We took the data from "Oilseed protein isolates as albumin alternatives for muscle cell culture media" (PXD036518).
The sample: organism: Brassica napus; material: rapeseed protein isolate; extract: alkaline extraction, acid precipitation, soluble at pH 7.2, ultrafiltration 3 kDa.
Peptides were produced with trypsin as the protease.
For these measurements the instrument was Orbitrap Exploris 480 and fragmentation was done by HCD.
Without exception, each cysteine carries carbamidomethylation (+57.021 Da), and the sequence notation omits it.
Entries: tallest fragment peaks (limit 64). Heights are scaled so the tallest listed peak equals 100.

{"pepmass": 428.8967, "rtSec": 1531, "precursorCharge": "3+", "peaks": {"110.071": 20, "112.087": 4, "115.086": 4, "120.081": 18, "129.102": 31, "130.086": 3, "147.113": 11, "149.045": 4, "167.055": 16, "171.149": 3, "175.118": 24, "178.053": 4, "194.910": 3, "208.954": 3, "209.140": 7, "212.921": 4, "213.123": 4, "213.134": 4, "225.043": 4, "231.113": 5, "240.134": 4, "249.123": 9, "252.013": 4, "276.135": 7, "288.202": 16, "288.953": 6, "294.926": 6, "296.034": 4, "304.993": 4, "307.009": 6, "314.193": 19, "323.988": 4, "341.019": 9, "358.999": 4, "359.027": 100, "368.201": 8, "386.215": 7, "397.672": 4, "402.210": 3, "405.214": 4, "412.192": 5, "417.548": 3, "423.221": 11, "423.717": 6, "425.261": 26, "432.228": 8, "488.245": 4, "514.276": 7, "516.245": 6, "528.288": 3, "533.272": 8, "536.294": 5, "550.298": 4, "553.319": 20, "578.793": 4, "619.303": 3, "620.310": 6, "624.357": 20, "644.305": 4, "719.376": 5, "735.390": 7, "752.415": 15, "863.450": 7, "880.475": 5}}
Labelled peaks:
175.118: y1
288.202: y2
425.261: y3
213.134: y3²⁺
553.319: y4
624.357: y5
752.415: y6
880.475: y7
514.276: y8²⁺
578.793: y9²⁺
405.214: b3
533.272: b4
536.294: y4-NH3
735.390: y6-NH3
368.201: y6-NH3²⁺
863.450: y7-NH3
432.228: y7-NH3²⁺
240.134: b2-H2O
516.245: b4-NH3
644.305: b5-NH3
423.221: precursor-NH3³⁺
276.135: internal FQ
110.071: Imm-H
112.087: Imm-R-NH3
120.081: Imm-F
Call: KEFQQAQHLR
Confidence: very strong, 99%
Other possibilities: nothing close
Modified residues: none
Molecular formula: C56H89N19O16
Precursor error: -4.0 ppm
Share of listed intensity explained: 44%
Measured neutral mass: 1283.668 Da
Stretches of unproven order: none